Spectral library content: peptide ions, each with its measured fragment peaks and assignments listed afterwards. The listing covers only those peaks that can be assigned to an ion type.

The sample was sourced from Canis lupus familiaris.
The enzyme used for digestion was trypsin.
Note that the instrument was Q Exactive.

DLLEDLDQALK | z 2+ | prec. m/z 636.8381
102.055 8 imm(E)
129.102 14 y1-H2O
147.112 15 y1
201.123 100 a2
215.139 9 LE-CO internal
229.117 47 b2
243.134 9 LE internal
244.092 8 DQ internal
245.076 5 ED internal
331.233 9 y3
342.200 10 b3
358.161 10 LED internal
428.213 5 LDQA internal
442.267 6 y4-NH3
459.295 10 y4
574.313 7 y5
687.398 7 y6
802.421 18 y7
913.465 6 y8-H2O
931.466 26 y8
1044.548 7 y9
Reliability: very high

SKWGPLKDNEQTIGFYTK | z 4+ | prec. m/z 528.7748
147.113 60 y1
159.091 29 imm(W)
216.133 43 b2
248.158 45 y2
402.212 15 b3
411.224 35 y3
459.236 16 b4
578.297 14 b10^2
615.312 100 y5
728.390 32 y6
812.426 34 y7-NH3
829.448 25 y7
940.453 14 y16-NH3^2
Reliability: very high

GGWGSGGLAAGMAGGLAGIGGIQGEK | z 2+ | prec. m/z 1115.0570
159.092 30 imm(W)
244.107 7 GW internal
299.171 11 GIQ internal
333.176 28 y3
356.194 7 GGIQ internal
358.152 7 b4
427.169 8 b5-H2O
443.222 20 y4-H2O
444.209 26 y4-NH3
461.236 32 y4
484.194 6 b6-H2O
541.216 13 b7-H2O
574.319 11 y5
631.343 23 y6
644.314 11 a8
670.342 7 y7-H2O
672.312 13 b8
688.360 100 y7
725.332 17 b9-H2O
743.351 11 b9
796.370 15 b10-H2O
801.454 18 y8
814.384 11 b10
858.466 76 y9
929.503 50 y10
1042.587 12 y11
1073.488 7 b13
1099.600 19 y12
1156.626 55 y13
1227.666 52 y14
1358.702 11 y15
1415.726 67 y16
1486.762 56 y17
1557.802 47 y18
1727.906 6 y20
Reliability: very high

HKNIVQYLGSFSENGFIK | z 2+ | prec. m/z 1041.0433
147.112 16 y1
228.134 25 NI internal
248.150 50 b2-H2O
260.197 34 y2
266.160 100 b2
327.202 24 NIV internal
362.195 58 b3-H2O
380.204 39 b3
407.263 23 y3
464.286 44 y4
493.287 43 b4
574.344 23 b5-H2O
578.330 39 y5
592.354 37 b5
720.422 35 b6
794.401 54 y7
883.473 38 b7
941.468 27 y8
1085.527 63 y10
1198.614 56 y11
1361.681 52 y12
1489.729 51 y13
1588.769 33 y14
1815.892 50 y16
Reliability: very high